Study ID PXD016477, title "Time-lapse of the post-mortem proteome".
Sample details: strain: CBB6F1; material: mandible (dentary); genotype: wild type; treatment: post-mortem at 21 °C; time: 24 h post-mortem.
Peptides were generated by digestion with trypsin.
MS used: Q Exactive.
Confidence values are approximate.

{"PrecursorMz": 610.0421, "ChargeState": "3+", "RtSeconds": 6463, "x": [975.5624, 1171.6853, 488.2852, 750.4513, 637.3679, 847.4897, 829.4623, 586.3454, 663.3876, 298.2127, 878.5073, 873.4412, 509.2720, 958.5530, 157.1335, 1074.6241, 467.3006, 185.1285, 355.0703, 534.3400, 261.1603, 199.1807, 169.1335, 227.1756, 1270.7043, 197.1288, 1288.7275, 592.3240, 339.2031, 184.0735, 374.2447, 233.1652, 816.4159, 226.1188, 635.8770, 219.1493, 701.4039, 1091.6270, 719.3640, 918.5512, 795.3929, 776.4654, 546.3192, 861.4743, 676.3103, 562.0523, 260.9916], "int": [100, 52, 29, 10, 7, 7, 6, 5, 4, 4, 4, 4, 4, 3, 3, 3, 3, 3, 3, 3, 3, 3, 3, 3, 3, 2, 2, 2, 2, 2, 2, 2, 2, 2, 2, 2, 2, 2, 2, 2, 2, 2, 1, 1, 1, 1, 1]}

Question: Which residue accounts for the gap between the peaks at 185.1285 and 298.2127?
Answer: The gap amounts to 113.0842; the matching residue is leucine or isoleucine (L/I) at residue mass 113.0841.

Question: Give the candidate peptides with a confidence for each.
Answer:
#1 AIIIFVPVPQLKSFQK (confident, 99%)

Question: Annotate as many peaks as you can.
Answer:
  157.1335 a2
  169.1335 int. VP-CO
  185.1285 b2
  197.1288 int. VP
  199.1807 int. II-CO
  226.1188 int. PQ
  227.1756 int. II
  233.1652 int. IF-CO
  261.1603 int. IF
  298.2127 b3
  339.2031 int. PQL
  374.2447 int. IIF
  467.3006 int. PQLK
  488.2852 y8++
  509.2720 y4
  586.3454 y10++
  635.8770 y11++
  637.3679 y5
  750.4513 y6
  878.5073 y7
  975.5624 y8
  1074.6241 y9
  1171.6853 y10

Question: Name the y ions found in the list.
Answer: y4, y5, y6, y7, y8, y9, y10 and y11.

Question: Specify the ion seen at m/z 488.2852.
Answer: Ion: y8++. m/z: 488.2852. Corresponds to the last 8 residues (PQLKSFQK), charge 2+.